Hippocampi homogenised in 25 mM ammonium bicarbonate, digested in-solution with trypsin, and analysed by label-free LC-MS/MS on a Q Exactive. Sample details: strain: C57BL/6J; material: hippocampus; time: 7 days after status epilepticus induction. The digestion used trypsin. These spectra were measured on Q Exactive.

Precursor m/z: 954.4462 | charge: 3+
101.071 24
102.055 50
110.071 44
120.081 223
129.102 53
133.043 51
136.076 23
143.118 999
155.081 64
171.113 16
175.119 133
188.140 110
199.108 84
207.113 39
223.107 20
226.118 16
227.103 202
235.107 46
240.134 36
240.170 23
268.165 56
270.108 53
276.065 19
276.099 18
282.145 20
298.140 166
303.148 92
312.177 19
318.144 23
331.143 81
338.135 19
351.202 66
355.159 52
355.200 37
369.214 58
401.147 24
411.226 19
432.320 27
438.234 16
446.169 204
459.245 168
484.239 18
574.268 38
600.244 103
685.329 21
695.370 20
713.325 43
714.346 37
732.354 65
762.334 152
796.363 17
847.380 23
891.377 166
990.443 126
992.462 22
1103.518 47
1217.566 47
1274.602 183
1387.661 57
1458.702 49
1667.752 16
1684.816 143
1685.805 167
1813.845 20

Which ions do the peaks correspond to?
175.119,y1
312.177,y2
459.245,y3
574.268,y4
762.334,y6
891.377,y7
990.443,y8
1103.518,y9
1217.566,y10
1274.602,y11
1387.661,y12
1458.702,y13
1684.816,y15
1813.845,y16
171.113,b1
331.143,b2
446.169,b3
600.244,b5
713.325,b6
685.329,y12-H2O++
796.363,b7-H2O
143.118,a1
303.148,a2
155.081,PG internal
199.108,EP-CO internal
207.113,SF-CO internal
227.103,EP internal
235.107,SF internal
268.165,PGL internal
270.108,DPG internal
276.065,C[+57.0215]D internal
298.140,PEA internal
369.214,PGLT internal
411.226,PEAL internal
102.055,imm. E
110.071,imm. H
120.081,imm. F
133.043,imm. C(cam)
1685.805,y15 isotope

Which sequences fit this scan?
[+57.0215]-IC[+57.0215]DPGLTSFEPEALGNLVEGMDFHR
Match confidence: 90%

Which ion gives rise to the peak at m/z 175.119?
The identity of the m/z 175.119 peak is y1: the last residue (R), charge 1+.